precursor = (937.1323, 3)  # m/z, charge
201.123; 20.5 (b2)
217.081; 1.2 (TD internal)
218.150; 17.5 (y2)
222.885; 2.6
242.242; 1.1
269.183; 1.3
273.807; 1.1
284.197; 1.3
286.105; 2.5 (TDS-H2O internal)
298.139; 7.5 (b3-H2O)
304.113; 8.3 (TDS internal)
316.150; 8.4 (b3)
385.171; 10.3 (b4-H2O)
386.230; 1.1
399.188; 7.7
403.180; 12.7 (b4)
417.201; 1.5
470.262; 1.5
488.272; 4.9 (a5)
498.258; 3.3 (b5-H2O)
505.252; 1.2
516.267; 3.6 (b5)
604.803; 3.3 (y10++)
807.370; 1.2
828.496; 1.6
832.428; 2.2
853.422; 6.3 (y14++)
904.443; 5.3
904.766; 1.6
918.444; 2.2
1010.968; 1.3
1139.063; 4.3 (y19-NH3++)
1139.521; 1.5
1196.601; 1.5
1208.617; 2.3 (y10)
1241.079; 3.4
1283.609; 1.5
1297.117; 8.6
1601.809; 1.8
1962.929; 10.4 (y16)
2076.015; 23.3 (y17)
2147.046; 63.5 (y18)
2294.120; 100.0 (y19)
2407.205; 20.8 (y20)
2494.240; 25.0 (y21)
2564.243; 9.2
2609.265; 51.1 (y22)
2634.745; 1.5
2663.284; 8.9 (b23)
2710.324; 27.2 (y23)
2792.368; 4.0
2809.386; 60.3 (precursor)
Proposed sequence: VTDSLFALQEPREDC[Carbamidomethyl]ERPAYTIAK (confidence 0.99)
Modified residues: carbamidomethylation on C15 | Calculated monoisotopic mass: 2808.3752 Da | Precursor mass error: -0.1 ppm | Intensity explained: 88% | Bond coverage: 12 of 23 | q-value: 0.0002 | Source protein: Phosphatase of the haloacid dehalogenase (HAD)-like hydrolase family (NVIE_012520, A0A060HJP6) | Protein positions: 200-223 | Taxon: Nitrososphaera viennensis

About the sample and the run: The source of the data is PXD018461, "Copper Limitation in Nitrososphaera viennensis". Sample origin: Nitrososphaera viennensis EN76. Sample details: strain: EN76; material: cells; treatment: copper limitation (TETA chelator); time: 13 days; extract: TRIzol protein extract. Protease used: trypsin. What were the spectra measured on? Q Exactive Plus. Peaks come from MaxQuant's processed lists, in which most multiply charged fragments are given as 1+.